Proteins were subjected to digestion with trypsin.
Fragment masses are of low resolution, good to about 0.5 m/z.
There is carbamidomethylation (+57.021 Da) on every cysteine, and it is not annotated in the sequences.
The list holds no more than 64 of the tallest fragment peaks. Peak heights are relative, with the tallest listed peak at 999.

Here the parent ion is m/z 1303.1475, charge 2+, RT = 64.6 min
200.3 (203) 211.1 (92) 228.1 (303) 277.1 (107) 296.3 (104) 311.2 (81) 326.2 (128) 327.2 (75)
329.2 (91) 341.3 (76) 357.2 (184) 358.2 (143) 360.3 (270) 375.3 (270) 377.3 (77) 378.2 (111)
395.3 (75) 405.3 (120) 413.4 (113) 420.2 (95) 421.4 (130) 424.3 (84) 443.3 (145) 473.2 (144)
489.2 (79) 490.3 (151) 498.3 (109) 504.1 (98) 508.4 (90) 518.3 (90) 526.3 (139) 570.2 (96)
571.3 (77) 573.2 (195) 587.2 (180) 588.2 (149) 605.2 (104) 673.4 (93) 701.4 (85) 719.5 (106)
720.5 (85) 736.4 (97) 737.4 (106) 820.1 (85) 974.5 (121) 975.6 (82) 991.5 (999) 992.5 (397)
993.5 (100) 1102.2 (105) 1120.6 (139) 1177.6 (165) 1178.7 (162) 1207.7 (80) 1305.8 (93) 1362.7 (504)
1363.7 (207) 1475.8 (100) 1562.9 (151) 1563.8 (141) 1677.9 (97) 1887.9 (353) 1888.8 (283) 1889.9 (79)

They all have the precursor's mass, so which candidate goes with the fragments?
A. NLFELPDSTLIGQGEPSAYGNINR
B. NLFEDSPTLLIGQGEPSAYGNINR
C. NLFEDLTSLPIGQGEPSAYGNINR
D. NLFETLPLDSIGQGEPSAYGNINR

D: NLFETLPLDSIGQGEPSAYGNINR. The number of matched b and y ions is 11 for A, 11 for B, 11 for C and 15 for D.

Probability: 99%
Peak assignments: {"200.3": "a2+", "211.1": "b2-NH3+", "228.1": "b2+", "357.2": "b3-H2O+", "375.3": "b3+", "498.3": "y4-H2O+", "573.2": "y5+", "605.2": "b5+", "701.4": "b6-NH3+", "736.4": "y6+", "974.5": "y9-NH3+", "975.6": "y9-NH3+ 13C", "991.5": "y9+", "992.5": "y9+ 13C", "1120.6": "y10+", "1177.6": "y11+", "1305.8": "y12+", "1362.7": "y13+", "1363.7": "y13+ 13C", "1475.8": "y14+", "1562.9": "y15+", "1563.8": "y15+ 13C", "1677.9": "y16+", "1887.9": "y18+", "1888.8": "y18+ 13C"}